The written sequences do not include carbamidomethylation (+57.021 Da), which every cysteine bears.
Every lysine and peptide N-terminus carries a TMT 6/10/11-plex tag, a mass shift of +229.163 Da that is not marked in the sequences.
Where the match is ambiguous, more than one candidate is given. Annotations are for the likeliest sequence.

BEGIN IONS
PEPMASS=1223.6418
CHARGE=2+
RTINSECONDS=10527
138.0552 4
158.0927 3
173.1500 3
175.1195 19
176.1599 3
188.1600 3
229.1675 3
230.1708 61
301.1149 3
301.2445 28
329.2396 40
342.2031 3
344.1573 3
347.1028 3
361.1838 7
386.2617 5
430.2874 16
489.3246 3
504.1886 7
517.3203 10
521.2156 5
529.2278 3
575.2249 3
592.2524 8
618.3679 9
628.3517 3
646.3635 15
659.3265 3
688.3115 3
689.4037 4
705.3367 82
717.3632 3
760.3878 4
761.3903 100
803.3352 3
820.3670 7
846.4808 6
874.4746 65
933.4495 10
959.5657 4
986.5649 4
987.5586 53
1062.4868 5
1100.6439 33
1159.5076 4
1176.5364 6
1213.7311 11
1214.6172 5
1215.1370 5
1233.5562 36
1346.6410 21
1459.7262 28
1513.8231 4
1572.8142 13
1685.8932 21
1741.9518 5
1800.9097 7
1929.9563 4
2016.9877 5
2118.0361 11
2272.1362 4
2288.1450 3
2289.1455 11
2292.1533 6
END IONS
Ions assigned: b5 = 761.3903; y6 = 705.3367; b6 = 874.4746; cleaved tag = 230.1708; b7 = 987.5586; b1 = 329.2396; y11 = 1233.5562; b8 = 1100.6439; y13 = 1459.7262; a1 = 301.2445; y12 = 1346.6410; y15 = 1685.8932; y1 = 175.1195; b2 = 430.2874; b4 = 646.3635; y14 = 1572.8142; b9 = 1213.7311; y19 = 2118.0361; y8 = 933.4495; b3 = 517.3203; a4 = 618.3679; y5 = 592.2524; y4-NH3 = 504.1886; y7 = 820.3670; y16 = 1800.9097; y3 = 361.1838; a6 = 846.4808; y10 = 1176.5364; p-NH3^2 = 1215.1370; y18 = 2016.9877; y4 = 521.2156; y9 = 1062.4868; b14 = 1741.9518; a7 = 959.5657; y10-NH3 = 1159.5076; y17 = 1929.9563; b12 = 1513.8231; y7-NH3 = 803.3352; y5-NH3 = 575.2249; int(GNE) = 301.1149; a3 = 489.3246; y6-NH3 = 688.3115; int(CGE) = 347.1028; y1-NH3 = 158.0927; int(DLI) = 342.2031; y3-NH3 = 344.1573; b4-H2O = 628.3517
Candidate: VTSEDLILIGNELDLACGER
Est. probability: 0.99
Other contenders: none close
Formula: C101[13C]4H177N26[15N]O37S | Theoretical neutral mass: 2445.2624 Da | Matched intensity: 91% | Bond coverage: 18 of 19 | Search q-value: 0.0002 | From protein: Large ribosomal subunit protein bL21m (MRPL21, Q7Z2W9) | Protein positions: 108-127 | Protein's organism: Homo sapiens | Order not fixed by the main ion series: G18-E19

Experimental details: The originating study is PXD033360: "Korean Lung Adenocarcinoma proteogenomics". Species sampled: Homo sapiens. The sample was digested using trypsin. Acquired on Q Exactive with HCD.